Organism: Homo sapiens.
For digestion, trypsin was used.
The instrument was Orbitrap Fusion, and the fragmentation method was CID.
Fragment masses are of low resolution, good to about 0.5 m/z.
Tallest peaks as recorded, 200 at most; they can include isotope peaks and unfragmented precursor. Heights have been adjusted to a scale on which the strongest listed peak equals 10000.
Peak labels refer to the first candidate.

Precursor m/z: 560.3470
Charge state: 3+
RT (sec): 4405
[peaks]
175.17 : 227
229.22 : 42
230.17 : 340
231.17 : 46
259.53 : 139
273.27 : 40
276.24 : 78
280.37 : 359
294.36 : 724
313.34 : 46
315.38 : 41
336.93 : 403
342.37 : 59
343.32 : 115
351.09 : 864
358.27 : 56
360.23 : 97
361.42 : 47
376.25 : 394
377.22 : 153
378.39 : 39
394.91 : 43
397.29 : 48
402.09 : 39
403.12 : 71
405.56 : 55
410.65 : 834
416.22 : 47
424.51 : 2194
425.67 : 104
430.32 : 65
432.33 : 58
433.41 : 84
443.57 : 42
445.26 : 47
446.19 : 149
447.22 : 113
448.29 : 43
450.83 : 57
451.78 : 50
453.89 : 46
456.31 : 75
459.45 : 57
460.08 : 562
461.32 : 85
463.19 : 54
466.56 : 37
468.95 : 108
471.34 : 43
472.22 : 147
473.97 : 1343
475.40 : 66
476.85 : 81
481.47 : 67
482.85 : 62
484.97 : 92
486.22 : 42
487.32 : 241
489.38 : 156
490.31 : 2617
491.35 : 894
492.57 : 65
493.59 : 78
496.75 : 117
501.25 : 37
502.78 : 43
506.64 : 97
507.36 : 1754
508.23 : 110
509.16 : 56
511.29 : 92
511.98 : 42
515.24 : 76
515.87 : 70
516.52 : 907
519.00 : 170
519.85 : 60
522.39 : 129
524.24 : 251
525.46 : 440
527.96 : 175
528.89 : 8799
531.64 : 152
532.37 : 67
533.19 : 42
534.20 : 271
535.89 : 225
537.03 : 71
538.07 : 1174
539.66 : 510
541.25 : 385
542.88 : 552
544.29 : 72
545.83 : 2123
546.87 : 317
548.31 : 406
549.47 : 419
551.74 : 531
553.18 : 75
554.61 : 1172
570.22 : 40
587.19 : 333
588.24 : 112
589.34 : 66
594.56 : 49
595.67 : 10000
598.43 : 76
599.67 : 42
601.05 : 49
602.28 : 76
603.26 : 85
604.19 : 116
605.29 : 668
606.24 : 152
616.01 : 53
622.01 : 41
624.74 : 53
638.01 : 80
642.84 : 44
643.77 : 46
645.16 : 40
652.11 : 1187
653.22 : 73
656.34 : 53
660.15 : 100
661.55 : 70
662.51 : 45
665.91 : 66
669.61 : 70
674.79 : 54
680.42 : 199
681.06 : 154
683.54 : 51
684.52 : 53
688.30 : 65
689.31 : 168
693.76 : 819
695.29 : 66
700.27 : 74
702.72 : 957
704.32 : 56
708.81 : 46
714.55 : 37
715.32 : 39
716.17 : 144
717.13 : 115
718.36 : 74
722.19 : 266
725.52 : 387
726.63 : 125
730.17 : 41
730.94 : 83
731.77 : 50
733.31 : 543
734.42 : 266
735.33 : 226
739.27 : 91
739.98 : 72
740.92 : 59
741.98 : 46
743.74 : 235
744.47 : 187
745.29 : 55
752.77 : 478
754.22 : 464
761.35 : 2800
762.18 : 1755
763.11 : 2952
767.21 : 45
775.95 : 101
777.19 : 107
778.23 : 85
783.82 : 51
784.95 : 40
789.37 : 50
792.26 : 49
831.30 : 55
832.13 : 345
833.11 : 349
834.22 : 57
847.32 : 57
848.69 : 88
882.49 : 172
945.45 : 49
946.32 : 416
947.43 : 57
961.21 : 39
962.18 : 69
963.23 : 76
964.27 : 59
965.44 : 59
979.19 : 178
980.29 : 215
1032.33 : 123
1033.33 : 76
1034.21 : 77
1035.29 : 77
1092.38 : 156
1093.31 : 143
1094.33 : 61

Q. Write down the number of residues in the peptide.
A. 10 residues long.

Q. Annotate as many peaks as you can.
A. 175.17 y1 +R, 490.31 y4 +LTT, 605.29 y5 +D, 733.31 y6 +Q, 351.09 b2++ +[+229.1629]-K[+229.1629]L, 424.51 b3++ +F, 473.97 b4++ +V, 595.67 b6++ +QD, 652.11 b7++ +L, 702.72 b8++ +T, 528.89 b5-H2O++, 538.07 b5++ or y9-H2O++, 693.76 b8-H2O++ or b8-NH3++, 554.61 parent-H2O+++, 491.35 y4 13C, 606.24 y5 13C, 734.42 y6 13C

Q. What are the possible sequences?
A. [+229.1629]-K[+229.1629]LFVQDLTTR
Assignment confidence: 99%

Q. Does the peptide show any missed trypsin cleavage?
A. The missed-cleavage count is 1, with no cut after K1.